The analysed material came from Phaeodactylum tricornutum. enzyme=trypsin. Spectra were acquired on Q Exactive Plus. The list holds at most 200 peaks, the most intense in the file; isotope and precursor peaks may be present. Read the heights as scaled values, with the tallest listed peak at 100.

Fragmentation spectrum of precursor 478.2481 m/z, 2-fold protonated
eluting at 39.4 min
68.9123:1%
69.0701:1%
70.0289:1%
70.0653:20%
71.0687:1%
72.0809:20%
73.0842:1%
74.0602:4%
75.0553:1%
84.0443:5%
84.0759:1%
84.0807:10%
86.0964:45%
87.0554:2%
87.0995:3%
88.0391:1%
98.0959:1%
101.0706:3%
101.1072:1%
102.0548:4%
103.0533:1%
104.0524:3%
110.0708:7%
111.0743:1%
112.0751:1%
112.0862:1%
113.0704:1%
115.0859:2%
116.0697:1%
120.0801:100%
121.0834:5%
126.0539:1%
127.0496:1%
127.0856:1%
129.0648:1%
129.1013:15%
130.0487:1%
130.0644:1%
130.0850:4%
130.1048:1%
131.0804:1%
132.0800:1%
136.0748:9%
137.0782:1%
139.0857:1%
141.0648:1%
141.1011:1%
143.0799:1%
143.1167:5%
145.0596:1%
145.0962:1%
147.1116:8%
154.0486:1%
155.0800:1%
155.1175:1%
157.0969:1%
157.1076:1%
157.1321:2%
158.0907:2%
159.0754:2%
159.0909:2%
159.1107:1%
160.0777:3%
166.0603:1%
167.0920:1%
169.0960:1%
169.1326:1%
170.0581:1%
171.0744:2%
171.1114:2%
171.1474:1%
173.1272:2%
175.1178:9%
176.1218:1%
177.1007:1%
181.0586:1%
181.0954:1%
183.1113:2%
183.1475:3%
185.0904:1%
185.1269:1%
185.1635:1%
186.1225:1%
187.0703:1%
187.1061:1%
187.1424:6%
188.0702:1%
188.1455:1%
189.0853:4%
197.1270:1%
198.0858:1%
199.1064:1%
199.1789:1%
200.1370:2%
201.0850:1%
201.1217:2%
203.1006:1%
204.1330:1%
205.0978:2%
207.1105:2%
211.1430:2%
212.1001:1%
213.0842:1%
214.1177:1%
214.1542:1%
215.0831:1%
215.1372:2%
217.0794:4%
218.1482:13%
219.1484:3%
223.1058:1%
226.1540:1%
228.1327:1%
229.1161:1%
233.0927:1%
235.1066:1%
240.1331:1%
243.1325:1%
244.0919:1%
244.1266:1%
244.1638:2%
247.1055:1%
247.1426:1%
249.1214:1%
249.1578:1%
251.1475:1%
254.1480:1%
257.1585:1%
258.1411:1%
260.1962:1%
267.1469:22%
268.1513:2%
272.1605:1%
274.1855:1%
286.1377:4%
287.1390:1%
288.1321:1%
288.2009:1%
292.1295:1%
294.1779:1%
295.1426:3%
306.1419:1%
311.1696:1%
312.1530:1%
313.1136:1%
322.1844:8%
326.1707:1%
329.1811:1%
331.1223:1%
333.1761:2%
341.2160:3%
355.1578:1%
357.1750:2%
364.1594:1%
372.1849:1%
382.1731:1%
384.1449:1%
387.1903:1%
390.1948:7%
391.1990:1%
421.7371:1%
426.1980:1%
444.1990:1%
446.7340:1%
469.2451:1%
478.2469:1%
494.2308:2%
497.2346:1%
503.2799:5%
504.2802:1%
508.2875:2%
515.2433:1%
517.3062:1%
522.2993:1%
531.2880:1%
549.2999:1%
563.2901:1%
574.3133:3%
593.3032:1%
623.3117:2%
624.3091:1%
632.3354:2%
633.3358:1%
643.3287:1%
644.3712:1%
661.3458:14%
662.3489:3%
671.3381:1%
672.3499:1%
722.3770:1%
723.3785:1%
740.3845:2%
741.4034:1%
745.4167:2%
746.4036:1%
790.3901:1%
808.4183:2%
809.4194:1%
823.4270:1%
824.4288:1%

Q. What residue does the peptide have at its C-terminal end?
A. Lysine, K.

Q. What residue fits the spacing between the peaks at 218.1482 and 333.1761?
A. The distance between the peaks is 115.0279, which fits the residue mass of aspartate (D), 115.0269.

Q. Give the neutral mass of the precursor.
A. 954.482 Da, i.e. (m/z − 1.00728) × 2.

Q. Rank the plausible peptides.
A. FFSALGDAK (confident, 99%)

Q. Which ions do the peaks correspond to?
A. 147.11 [y1]; 218.15 [y2]; 333.18 [y3]; 390.19 [y4]; 503.28 [y5]; 574.31 [y6]; 661.35 [y7]; 808.42 [y8]; 295.14 [b2]; 382.17 [b3]; 623.31 [b6]; 129.10 [y1-H2O]; 130.09 [y1-NH3]; 200.14 [y2-H2O]; 201.12 [y2-NH3]; 372.18 [y4-H2O]; 643.33 [y7-H2O]; 790.39 [y8-H2O]; 364.16 [b3-H2O]; 267.15 [a2]; 469.25 [precursor-H2O(2+)]; 478.25 [precursor(2+)]; 131.08 [int SA-CO]; 141.06 [int SA-H2O]; 143.12 [int LG-CO]; 157.13 [int AL-CO]; 159.08 [int SA]; 171.11 [int LG]; 185.13 [int AL]; 187.07 [int DA]; 207.11 [int FS-CO]; 235.11 [int FS]; 244.09 [int GDA]; 254.15 [int SAL-H2O]; 272.16 [int SAL]; 286.14 [int LGD]; 288.13 [int FSA-H2O]; 306.14 [int FSA]; 329.18 [int SALG]; 357.18 [int ALGD]; 84.08 [imm K-NH3]; 86.10 [imm L/I]; 88.04 [imm D]; 101.11 [imm K]; 120.08 [imm F]; 87.10 [imm L/I isotope]; 121.08 [imm F isotope]; 268.15 [a2 isotope]; 287.14 [int LGD isotope]; 391.20 [y4 isotope]; 504.28 [y5 isotope]; 624.31 [b6 isotope]; 662.35 [y7 isotope]; 809.42 [y8 isotope]